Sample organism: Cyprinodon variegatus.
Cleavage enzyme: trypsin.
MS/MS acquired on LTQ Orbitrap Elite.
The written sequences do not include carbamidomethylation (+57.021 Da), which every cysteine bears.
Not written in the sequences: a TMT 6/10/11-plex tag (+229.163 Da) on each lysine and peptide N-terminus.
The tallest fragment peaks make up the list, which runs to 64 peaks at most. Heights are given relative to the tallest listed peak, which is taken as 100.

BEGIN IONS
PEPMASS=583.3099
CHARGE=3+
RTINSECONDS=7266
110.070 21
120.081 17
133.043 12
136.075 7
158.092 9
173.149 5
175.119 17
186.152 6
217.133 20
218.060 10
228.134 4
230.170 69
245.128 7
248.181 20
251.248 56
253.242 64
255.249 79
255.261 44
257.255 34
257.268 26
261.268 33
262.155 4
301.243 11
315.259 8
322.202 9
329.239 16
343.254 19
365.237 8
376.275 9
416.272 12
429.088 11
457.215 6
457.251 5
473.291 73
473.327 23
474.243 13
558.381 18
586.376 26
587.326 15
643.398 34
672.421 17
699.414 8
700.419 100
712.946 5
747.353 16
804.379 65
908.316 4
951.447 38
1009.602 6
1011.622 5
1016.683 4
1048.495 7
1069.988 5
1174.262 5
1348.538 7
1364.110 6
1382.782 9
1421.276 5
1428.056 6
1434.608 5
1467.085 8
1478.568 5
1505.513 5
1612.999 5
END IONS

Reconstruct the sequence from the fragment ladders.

The neutral mass calculated from the precursor m/z 583.3099 and charge 3+ is 1746.908 Da.

From a start of water plus a proton (19.018), the y ions read from the C-terminal end:
y1 175.119: +156.101 = R
y 474.243: +299.124 = an open gap
y 587.326: +113.083 = L/I
y 747.353: +160.027 = C(+57.02)
y 804.379: +57.026 = G
y 951.447: +147.068 = F
y 1048.495: +97.048 = P
Subtract the last y ion from the whole peptide (MH+): 699.42 = an open gap

From the N-terminus, the b series, with one proton (1.007) as its origin:
b1 329.239: +328.232 = V with the terminal +229.16
b2 416.272: +87.033 = S
b3 473.291: +57.019 = G
b4 586.376: +113.085 = L/I
b5 643.398: +57.022 = G
b6 700.419: +57.021 = G

The steps fix VSGLGGPFGCL<299.124>R, where a mass stands for residues that they leave open. Each L may be isoleucine.

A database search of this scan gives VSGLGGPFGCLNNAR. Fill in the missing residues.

299.124: NNA, 299.123 by calculation
Whole peptide: calculated 1746.904 Da, measured 1746.908.

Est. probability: 99%
Fragment annotation: y1 +R (175.119); y4 +NNA (474.243); y5 +L (587.326); y6 +C (747.353); y7 +G (804.379); y8 +F (951.447); y9 +P (1048.495); b1 +V (329.239); b2 +S (416.272); b3 +G (473.291); b4 +L (586.376); b5 +G (643.398); b6 +G (700.419); y1-17 (158.092); y4-17 (457.215); a1 (301.243); a4 (558.381); a6 (672.421); internal-GLG (228.134); immonium F (120.081); immonium C(cam) (133.043); intact tag (230.170)